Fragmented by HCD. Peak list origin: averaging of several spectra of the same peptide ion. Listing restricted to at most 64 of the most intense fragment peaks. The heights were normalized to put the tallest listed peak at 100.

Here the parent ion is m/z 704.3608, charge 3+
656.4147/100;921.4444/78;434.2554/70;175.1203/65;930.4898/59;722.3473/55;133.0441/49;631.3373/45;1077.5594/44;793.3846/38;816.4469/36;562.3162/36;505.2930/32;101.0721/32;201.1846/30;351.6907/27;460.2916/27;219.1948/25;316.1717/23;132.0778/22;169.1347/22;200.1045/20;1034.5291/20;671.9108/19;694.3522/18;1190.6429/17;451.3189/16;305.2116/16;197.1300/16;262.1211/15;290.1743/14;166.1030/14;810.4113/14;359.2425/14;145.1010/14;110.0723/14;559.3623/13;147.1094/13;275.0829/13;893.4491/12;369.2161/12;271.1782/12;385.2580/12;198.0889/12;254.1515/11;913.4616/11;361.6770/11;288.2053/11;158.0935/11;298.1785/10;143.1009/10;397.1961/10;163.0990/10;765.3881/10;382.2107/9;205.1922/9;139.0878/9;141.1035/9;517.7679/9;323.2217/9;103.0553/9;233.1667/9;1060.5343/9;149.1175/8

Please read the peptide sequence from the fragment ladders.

Taking the precursor at m/z 704.3608 with its charge of 3+, we get a neutral mass of 2110.061 Da.

From the C-terminus, the y series, with water plus one proton (19.018) as its origin:
y1 175.1203: +156.1025 = R
y2 288.2053: +113.0850 = L/I
y3 359.2425: +71.0372 = A
y4 460.2916: +101.0491 = T
y5 559.3623: +99.0707 = V
y6 656.4147: +97.0524 = P
y? 816.4469: +160.0322 = maybe C + G; order not shown
y? 930.4898: +114.0429 = N
y? 1077.5594: +147.0696 = F
y? 1190.6429: +113.0835 = L/I
How far from the last y ion to MH+? 920.42 = an unassigned stretch

Here is the b series, read from the N-terminus and starting from a proton (1.007):
b1 434.2554: +433.2481 = E with the terminal +304.21
b2 505.2930: +71.0376 = A
b3 562.3162: +57.0232 = G
b? 722.3473: +160.0311 = maybe C + G; order not shown
b? 793.3846: +71.0373 = A
b? 921.4444: +128.0598 = Q
b? 1034.5291: +113.0847 = L/I

What the steps support is (itraq8)-EAG<gap 160.0311>AQLFN<gap 160.0322>PVTALR; they leave the rest open. I and L are not distinguished.

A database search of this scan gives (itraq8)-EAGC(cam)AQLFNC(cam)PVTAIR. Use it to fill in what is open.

C(cam) accounts for the 160.0311 gap (calc. 160.031).
C(cam) accounts for the 160.0322 gap (calc. 160.031).
The whole peptide comes to 2110.061 Da, against 2110.061 measured.

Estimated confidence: 0.99
Peak labels:
ion	m/z
y1	175.1203
y2	288.2053
y3	359.2425
y4	460.2916
y5	559.3623
y6	656.4147
y7	816.4469
y8	930.4898
y9	1077.5594
y10	1190.6429
b1	434.2554
b2	505.2930
b3	562.3162
b4	722.3473
b5	793.3846
b6	921.4444
b7	1034.5291
y1-NH3	158.0935
y2-NH3	271.1782
y8-NH3	913.4616
y9-NH3	1060.5343
a4	694.3522
a5	765.3881
a6	893.4491
internal PV-CO	169.1347
internal PV	197.1300
internal AQ	200.1045
internal FN	262.1211
internal NC(cam)	275.0829
internal PVT	298.1785
internal PVTA	369.2161
immonium Q	101.0721
immonium C(cam)	133.0441
intact tag	305.2116